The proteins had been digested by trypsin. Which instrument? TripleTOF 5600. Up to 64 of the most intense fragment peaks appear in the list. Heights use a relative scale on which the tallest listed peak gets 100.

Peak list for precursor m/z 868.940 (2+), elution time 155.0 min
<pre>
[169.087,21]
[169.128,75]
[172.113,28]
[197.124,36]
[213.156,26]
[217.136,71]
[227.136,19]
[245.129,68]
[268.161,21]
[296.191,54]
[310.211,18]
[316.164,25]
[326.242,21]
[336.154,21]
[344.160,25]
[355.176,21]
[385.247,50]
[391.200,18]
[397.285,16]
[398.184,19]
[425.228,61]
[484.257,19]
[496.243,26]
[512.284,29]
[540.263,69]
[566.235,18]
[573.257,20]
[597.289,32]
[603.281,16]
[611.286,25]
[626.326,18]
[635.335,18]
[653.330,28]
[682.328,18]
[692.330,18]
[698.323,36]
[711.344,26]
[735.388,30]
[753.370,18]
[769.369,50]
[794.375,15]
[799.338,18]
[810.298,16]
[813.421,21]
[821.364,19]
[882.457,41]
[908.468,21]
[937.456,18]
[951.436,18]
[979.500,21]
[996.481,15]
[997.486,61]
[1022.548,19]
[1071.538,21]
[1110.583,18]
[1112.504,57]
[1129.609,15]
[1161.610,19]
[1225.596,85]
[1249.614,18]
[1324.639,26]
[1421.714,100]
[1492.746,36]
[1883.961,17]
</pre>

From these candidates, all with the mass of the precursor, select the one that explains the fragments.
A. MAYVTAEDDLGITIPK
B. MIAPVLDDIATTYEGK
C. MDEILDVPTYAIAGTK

B, MIAPVLDDIATTYEGK. For the b and y ions, the match counts are 0 for A, 14 for B and 0 for C.

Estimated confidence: 99%
Fragment assignments:
- y4, 496.243
- y5, 597.289
- y6, 698.323
- y7, 769.369
- y8, 882.457
- y9, 997.486
- y10, 1112.504
- y11, 1225.596
- y12, 1324.639
- y13, 1421.714
- y14, 1492.746
- b2, 245.129
- b3, 316.164
- b5, 512.284
- a2, 217.136
- int(PVL), 310.211
- int(PVLDD), 540.263